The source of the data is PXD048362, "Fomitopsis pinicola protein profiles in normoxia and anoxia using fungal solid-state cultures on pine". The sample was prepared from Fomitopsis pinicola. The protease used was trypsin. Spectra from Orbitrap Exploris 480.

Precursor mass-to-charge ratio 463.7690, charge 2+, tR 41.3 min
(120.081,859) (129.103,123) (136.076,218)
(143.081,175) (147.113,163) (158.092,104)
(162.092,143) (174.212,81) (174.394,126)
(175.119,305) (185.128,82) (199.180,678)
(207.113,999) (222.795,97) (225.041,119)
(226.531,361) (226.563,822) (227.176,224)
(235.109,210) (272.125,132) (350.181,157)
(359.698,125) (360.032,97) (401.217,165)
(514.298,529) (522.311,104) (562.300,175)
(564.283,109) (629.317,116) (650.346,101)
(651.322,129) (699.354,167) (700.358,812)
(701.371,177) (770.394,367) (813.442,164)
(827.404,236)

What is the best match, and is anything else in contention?
1. LIADLPER [firm, 99%]

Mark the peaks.
158.092 = y1-NH3; 175.119 = y1; 199.180 = a2; 227.176 = b2; 401.217 = y3; 514.298 = y4; 629.317 = y5; 700.358 = y6; 813.442 = y7

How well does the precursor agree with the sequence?
Against the calculated m/z of 463.7689, the error is +0.2 ppm.